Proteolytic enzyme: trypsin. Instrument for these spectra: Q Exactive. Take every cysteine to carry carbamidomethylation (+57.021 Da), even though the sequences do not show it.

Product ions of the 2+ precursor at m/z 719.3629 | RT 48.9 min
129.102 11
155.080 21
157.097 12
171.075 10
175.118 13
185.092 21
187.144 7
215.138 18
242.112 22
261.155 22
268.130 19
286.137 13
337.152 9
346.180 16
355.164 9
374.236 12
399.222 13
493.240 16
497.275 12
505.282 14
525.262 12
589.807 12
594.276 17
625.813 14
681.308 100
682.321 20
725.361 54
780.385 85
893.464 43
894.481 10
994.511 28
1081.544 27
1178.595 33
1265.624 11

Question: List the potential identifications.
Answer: ATSPSTLVSTGSSSR
Estimated confidence: almost certain, 99%

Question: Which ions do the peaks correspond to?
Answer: y7 = 681.31; y8 = 780.39; y9 = 893.46; y12 = 1178.60; y10 = 994.51; y11 = 1081.54; b3-H2O = 242.11; SP internal = 185.09; b2-H2O = 155.08; TSP-H2O internal = 268.13; TL internal = 215.14; y6 = 594.28; y5 = 493.24; PSTL internal = 399.22; y1 = 175.12; TSP internal = 286.14; SP-CO internal = 157.10; y12++ = 589.81; y13 = 1265.62; TL-CO internal = 187.14

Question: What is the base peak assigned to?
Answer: For m/z 681.308, the assignment is y7: the last 7 residues (STGSSSR), charge 1+.

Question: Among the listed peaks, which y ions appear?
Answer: y1, y5, y6, y7, y8, y9, y10, y11, y12 and y13.